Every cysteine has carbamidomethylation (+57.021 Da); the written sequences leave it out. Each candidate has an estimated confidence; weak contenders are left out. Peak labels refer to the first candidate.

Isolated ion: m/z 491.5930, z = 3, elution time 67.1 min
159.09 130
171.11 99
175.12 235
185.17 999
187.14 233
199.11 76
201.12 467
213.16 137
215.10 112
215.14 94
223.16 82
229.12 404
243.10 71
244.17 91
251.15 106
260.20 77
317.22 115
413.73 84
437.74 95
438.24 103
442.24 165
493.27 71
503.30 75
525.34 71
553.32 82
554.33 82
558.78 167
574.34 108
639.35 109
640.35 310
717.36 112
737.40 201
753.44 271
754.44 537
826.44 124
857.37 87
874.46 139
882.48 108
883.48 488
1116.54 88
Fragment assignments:
159.09 → imm(W)
185.17 → a2
213.16 → b2
260.20 → y2
317.22 → y3
437.74 → y7++
438.24 → y7++ 13C
503.30 → y4
558.78 → y9++
574.34 → y5
737.40 → y6
874.46 → y7
Interpretation: VIGSP(+15.99)EHYAWGIK (75%)

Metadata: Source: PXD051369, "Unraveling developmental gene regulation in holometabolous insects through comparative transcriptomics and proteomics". This sample is of Bombyx mori origin. Experimental condition: material: whole animal; time: egg, freshly laid (white); stage: egg. Digestion enzyme: trypsin. Mass spectrometer Orbitrap Exploris 480, fragmentation HCD.